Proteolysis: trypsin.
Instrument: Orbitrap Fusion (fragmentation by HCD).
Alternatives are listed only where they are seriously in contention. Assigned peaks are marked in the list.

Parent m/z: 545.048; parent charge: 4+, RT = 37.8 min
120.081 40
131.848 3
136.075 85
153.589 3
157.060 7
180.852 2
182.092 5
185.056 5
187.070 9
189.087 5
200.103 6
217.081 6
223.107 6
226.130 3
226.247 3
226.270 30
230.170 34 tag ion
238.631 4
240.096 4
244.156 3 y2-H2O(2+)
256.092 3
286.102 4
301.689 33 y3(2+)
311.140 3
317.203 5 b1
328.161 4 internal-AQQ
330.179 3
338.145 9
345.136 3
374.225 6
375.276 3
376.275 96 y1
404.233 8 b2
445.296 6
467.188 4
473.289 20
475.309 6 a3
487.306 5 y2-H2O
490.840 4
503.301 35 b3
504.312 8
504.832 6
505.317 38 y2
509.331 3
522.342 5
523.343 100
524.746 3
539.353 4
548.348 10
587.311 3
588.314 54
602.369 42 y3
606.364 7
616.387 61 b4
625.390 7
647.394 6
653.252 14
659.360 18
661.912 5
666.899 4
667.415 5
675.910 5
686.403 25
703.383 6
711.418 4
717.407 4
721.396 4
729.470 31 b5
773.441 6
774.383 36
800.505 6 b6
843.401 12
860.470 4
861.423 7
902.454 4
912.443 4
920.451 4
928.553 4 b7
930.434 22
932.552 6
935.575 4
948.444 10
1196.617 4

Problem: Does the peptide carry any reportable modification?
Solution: Yes, list a TMT 6/10/11-plex tag on the N-terminus and a TMT 6/10/11-plex tag on K16.

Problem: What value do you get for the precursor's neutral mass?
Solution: The m/z less the proton mass (1.00728), all multiplied by 4, is 2176.163 Da.

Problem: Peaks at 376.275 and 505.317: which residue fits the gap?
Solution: Observed difference: 129.042. Matching residue: glutamate (E). Residue mass: 129.043.

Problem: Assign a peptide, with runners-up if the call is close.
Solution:
#1 [TMT6plex]-SSVLIAQQTDTSDPEK[TMT6plex] [secure, 99%]

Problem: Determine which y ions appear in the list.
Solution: y1, y2 and y3.